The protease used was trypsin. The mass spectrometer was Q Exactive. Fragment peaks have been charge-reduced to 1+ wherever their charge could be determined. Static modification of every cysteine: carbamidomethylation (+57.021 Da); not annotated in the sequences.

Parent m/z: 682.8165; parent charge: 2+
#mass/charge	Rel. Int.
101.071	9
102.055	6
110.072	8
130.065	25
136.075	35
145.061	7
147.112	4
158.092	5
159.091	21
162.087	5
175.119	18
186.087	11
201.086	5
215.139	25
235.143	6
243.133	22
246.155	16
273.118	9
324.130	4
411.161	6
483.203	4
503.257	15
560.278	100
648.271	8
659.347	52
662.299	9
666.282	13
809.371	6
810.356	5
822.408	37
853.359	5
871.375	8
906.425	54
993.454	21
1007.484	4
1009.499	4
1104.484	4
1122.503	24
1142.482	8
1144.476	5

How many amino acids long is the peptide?
A total of 11 residues.

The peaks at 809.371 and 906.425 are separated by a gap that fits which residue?
The spacing comes out at 97.054. That corresponds to proline (P), residue mass 97.053.

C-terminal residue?
R, that is, arginine.

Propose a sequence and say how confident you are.
LEESPFNNQMR 0.99

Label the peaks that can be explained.
101.071,immonium Q
102.055,immonium E
158.092,y1-NH3
175.119,y1
215.139,a2
243.133,b2
662.299,y5
809.371,y6
906.425,y7
993.454,y8
1104.484,y9-H2O
1122.503,y9

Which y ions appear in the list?
y1, y5, y6, y7, y8 and y9.

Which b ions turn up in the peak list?
b2.